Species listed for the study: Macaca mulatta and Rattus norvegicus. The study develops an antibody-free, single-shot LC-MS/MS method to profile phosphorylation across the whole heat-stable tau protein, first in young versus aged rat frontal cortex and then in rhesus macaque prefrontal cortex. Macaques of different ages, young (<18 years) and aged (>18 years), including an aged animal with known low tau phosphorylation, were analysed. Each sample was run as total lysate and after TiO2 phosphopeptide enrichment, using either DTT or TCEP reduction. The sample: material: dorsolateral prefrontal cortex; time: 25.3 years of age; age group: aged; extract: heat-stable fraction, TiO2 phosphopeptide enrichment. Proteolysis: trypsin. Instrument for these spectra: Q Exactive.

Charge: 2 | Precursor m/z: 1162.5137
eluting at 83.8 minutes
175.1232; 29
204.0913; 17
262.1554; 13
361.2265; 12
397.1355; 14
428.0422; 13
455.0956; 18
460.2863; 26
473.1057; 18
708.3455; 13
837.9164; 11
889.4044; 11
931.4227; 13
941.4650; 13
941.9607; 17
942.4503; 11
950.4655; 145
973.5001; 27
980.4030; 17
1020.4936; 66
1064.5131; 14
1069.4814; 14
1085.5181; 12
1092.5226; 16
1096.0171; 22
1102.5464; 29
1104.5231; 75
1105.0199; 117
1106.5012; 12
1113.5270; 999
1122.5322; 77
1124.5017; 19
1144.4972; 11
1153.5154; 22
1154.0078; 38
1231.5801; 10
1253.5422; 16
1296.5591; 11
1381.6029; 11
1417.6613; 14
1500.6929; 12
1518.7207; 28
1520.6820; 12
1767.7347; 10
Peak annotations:
mz,ion
262.1554,y2
361.2265,y3
460.2863,y4
708.3455,b7-H3PO4
837.9164,y13 2+
941.4650,y15-H2O 2+
941.9607,y15-NH3 2+
950.4655,y15 2+
973.5001,y8
1020.4936,y17-H3PO4 2+
1069.4814,y17 2+
1085.5181,y9-NH3
1102.5464,y9
1113.5270,p-H3PO4 2+
1124.5017,b10-H3PO4
1153.5154,p-H2O 2+
1154.0078,p-NH3 2+
1231.5801,y10
1253.5422,b11-H3PO4
1381.6029,b12-H3PO4
1417.6613,y11
1500.6929,y12-H2O
1518.7207,y12
Putative IDs:
- GEAS(+79.97)PQRTWEEQQQEVVSR (prob. 90%)
Monoisotopic mass: 2323.0230 Da | Mass error: -4.4 ppm | Matched intensity: 74% | Cleavages seen: 11 of 18 | Source protein: Drebrin-like protein (DBNL, A0A1D5QI72) | Residues: 334-352 | Species: Macaca mulatta